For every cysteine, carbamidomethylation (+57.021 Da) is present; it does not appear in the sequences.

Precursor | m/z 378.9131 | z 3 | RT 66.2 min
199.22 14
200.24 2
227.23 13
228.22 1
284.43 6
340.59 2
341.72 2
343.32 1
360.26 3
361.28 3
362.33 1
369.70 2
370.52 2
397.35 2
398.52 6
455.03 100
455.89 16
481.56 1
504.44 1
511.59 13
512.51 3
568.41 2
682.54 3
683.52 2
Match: LLLLDLGHLK 99%
PTMs: none
Formula: C54H95N13O13
Calculated monoisotopic mass: 1133.7172 Da
Mass error: +0.2 ppm
Matched intensity: 80%
Bond coverage: 6 of 9
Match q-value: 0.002
Source protein: Intermembrane lipid transfer protein VPS13A (Vps13a, Q5H8C4)
Precursor neutral mass: 1133.717 Da
Specificity: one end was not made by the enzyme
Stretches of unproven order: L6-G7, H8-K10
Fragment annotation: 397.35 is y(3)+ +HLK | 284.43 is y(5)++ +LG | 682.54 is y(6)+ +D | 398.52 is y(7)++ +L | 455.03 is y(8)++ +L | 511.59 is y(9)++ +L | 227.23 is b(2)+ +LL | 568.41 is b(5)+ +LLD | 199.22 is a(2)+ or y(3)++ | 683.52 is y(6)+ iso1

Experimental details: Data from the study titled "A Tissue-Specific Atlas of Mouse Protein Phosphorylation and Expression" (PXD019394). The sample originates from Mus musculus. Conditions of this sample: run type: fraction series; material: brain; extract: whole proteome, in-gel tryptic digest; fraction: 2. Proteolysis was carried out with trypsin. Setup: LTQ Orbitrap, CID. Expect fragment mass errors of up to 0.5 m/z.